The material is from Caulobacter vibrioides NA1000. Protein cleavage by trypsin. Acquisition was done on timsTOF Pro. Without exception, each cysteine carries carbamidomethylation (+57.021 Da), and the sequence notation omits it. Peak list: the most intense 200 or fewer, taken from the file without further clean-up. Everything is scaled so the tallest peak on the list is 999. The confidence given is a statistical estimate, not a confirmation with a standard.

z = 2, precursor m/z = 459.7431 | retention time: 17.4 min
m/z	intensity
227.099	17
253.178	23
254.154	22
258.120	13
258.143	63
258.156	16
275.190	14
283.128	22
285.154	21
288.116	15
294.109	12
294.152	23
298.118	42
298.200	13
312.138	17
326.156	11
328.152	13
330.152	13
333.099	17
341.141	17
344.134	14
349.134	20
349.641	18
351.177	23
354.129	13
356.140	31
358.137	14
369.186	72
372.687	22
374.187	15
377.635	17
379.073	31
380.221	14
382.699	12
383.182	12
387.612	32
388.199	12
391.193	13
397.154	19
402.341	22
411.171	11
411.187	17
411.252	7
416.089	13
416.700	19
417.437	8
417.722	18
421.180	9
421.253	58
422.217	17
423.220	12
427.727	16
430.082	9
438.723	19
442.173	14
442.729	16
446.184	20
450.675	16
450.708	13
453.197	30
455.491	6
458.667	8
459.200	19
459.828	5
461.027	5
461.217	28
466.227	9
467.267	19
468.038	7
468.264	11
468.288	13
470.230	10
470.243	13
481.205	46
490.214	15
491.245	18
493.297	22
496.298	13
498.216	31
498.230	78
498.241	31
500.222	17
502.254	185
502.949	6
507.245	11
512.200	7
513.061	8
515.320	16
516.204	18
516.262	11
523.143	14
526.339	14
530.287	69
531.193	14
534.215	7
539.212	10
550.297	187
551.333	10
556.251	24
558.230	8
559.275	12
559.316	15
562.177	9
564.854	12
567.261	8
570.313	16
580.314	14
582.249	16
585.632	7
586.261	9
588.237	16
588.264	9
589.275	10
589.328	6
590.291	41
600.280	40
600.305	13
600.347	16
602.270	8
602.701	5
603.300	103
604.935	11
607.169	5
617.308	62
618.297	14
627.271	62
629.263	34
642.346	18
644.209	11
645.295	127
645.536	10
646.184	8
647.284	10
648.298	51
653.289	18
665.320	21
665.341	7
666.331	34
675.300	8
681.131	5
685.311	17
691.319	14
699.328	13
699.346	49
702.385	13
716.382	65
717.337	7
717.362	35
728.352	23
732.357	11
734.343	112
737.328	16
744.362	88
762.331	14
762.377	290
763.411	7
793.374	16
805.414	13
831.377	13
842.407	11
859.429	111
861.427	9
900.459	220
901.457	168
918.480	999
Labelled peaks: 421.253 (y3 +FVR), 550.297 (y4 +E), 665.320 (y5 +D), 762.377 (y6 +P), 369.186 (b3 +RPD), 498.230 (b4 +E), 645.295 (b5 +F), 744.362 (b6 +V), 372.687 (b6^2), 648.298 (y5-17), 351.177 (b3-18), 481.205 (b4-17), 470.230 (a4), 918.480 (p), 588.264 (PDEFV internal)
What it could be:
1. RPDEFVR (confident)
Modified residues: none; Chemical formula: C40H63N13O12; Error: -0.3 ppm; Bonds covered: 6 of 6; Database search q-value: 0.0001; Protein: UDP-3-O-acyl-N-acetylglucosamine deacetylase (lpxC, A0A0H3C9F2); Organism: Caulobacter vibrioides; Residues the ladder does not order: none